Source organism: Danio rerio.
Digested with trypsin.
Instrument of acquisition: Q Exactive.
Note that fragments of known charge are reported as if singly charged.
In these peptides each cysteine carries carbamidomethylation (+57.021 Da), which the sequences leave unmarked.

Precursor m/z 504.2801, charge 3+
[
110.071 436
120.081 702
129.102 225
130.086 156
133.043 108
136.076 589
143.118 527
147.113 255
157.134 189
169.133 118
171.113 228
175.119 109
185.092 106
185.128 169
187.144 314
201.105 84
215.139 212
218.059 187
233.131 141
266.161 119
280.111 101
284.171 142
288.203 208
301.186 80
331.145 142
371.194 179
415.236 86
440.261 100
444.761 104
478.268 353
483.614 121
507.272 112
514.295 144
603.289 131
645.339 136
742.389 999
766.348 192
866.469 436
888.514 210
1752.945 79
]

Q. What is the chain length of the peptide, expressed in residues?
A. The peptide has 14 residues.

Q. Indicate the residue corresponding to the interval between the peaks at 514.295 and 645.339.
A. The match is methionine (M): gap 131.044, residue mass 131.040.

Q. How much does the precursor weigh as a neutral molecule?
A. With 1.00728 as the proton mass, (m/z − 1.00728) × 3 = 1509.818 Da.

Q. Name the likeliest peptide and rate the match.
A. TIIEQALPMVNGPK
Estimated confidence: 99%
Other contenders: none

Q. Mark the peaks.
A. y1 (147.11), y3 (301.19), y5 (514.30), y6 (645.34), y7 (742.39), b2 (215.14), y1-H2O (129.10), y1-NH3 (130.09), a2 (187.14), internal IEQ (371.19)

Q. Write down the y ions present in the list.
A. y1, y3, y5, y6 and y7.

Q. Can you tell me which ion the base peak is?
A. The identity of the m/z 742.389 peak is y7: the last 7 residues (PMVNGPK), charge 1+.

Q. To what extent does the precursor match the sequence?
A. theoretical_mz=504.2814; error=-2.7 ppm.